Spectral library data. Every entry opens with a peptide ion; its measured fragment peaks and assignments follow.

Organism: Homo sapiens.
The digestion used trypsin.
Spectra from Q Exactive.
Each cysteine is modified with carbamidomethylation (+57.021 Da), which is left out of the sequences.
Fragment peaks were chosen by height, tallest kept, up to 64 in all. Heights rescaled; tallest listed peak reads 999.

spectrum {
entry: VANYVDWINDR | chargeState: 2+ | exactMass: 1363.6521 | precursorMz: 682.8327
[110.7849,40]
[114.9317,46]
[120.0805,81]
[126.8984,50]
[127.6797,41]
[128.3922,45]
[129.1016,91]
[136.0757,262] [immonium Y]
[143.1177,263] [a2]
[150.3682,53]
[151.8440,41]
[159.0914,46] [immonium W]
[159.1124,50]
[171.1128,364] [b2]
[172.1097,46]
[175.1189,443] [y1]
[175.6739,50]
[186.0871,193] [int(AN)]
[197.5454,54]
[201.1236,264]
[212.3211,42]
[229.1180,70]
[230.0774,56] [int(ND)]
[233.0919,61]
[235.1446,84]
[250.1188,380] [int(NY-28)]
[278.1137,182] [int(NY)]
[285.1558,422] [b3]
[286.1393,67]
[298.1405,56]
[302.1135,74] [int(DW)]
[310.1747,63]
[340.4112,43]
[342.4790,46]
[349.1503,92] [int(ANY)]
[370.1344,56]
[387.1615,75] [y3-17]
[403.1970,88]
[404.1893,95] [y3]
[420.2237,119] [a4]
[429.1967,64]
[448.2186,83] [b4]
[517.2738,158] [y4]
[541.9703,50]
[677.3816,77]
[703.3530,759] [y5]
[818.3792,999] [y6]
[824.4507,74]
[917.4471,627] [y7]
[930.4773,59]
[937.5341,83]
[964.9941,65]
[1080.5073,269] [y8]
[1178.5289,63]
[1194.5564,221] [y9]
[1265.5947,113] [y10]
}
Confidence in the match: confident

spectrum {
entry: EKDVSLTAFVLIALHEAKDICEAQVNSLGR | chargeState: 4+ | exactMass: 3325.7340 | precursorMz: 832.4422
[110.0708,164] [immonium H]
[120.0807,291] [immonium F]
[129.1022,999]
[133.0858,154]
[142.0415,118]
[157.4098,114]
[187.1080,194] [int(VS)]
[200.1906,105]
[201.1234,137] [int(SL)]
[215.1030,189] [int(DV)]
[232.1397,174] [y2]
[240.1343,879] [b2-18]
[272.1233,131]
[284.1239,150]
[298.2125,146] [int(LIA)]
[302.1714,175] [int(SLT)]
[335.2464,118]
[355.1615,388] [b3-18]
[371.1920,124]
[373.1719,329] [b3]
[375.6707,111]
[426.2343,163]
[432.2568,176] [y4]
[454.2302,278] [b4-18]
[544.3515,119]
[546.2979,744] [y5]
[566.3796,126]
[645.3704,461] [y6]
[687.5100,137]
[756.4025,134] [y7-17]
[773.4247,556] [y7]
[834.9210,131]
[844.4637,525] [y8]
[845.9146,158]
[913.9485,354] [y16^2]
[914.4459,752] [y16^2 isotope]
[943.5948,190]
[953.5161,146]
[970.4895,242] [y17^2]
[973.5074,511] [y9]
[1006.0112,246] [y18^2]
[1062.5450,215] [y19^2]
[1063.0442,314] [y19^2 isotope]
[1079.1736,135]
[1090.5811,178] [b10]
[1119.0875,268] [y20^2]
[1133.5355,358] [y10]
[1168.6288,199] [y21^2]
[1242.6591,159]
[1246.6211,185] [y11]
[1328.2021,200] [y24^2]
[1361.6412,362] [y12]
[1428.7384,160]
[1560.7764,175] [y14]
[1561.7925,218] [y14 isotope]
[1862.3099,159]
[2038.6036,154]
[2694.5959,154]
}
Confidence in the match: confident

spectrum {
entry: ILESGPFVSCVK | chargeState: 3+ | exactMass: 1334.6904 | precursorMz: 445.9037
[110.0712,41]
[120.0809,727] [immonium F]
[121.5570,46]
[126.2707,47]
[127.0863,51] [int(GP-28)]
[129.1019,148] [y1-18]
[130.0861,81] [y1-17]
[131.1177,39]
[132.5814,36]
[133.0426,127] [immonium C(cam)]
[147.1128,196] [y1]
[155.0812,84] [int(GP)]
[171.0765,47]
[175.1190,38]
[179.7102,40]
[181.0606,70]
[183.1490,89]
[191.0659,92]
[199.1806,363] [a2]
[215.1389,144] [int(LE-28)]
[217.1340,130] [int(PF-28)]
[220.0754,55] [int(SC-28)]
[227.1755,129] [b2]
[228.5596,42]
[232.1123,70] [int(CV-28)]
[240.1340,72]
[243.1339,104] [int(LE)]
[245.1283,88] [int(PF)]
[246.1818,223] [y2]
[247.1451,49] [int(FV)]
[248.0701,350] [int(SC)]
[251.2939,40]
[256.1292,235]
[258.1447,101]
[260.1062,67] [int(CV)]
[327.2028,70]
[329.1276,137] [int(VSC-18)]
[338.1844,43]
[347.1383,120] [int(VSC)]
[353.1460,43]
[353.2182,61]
[355.1978,95]
[356.2191,43] [b3]
[359.0281,64]
[359.1928,65]
[361.1873,59] [y6-18^2]
[369.1776,97]
[387.1880,85] [int(LESG)]
[406.2124,125] [y3]
[418.7206,55] [y7^2]
[419.2215,66]
[438.2342,42]
[472.2771,126] [a5]
[493.2442,999] [y4]
[500.2143,52]
[500.2720,97] [b5]
[530.4505,42]
[549.8201,41]
[552.3162,42]
[592.3128,539] [y5]
[592.3567,58]
[597.3266,48] [b6]
[739.3821,292] [y6]
[980.4848,77] [y9]
}
Confidence in the match: confident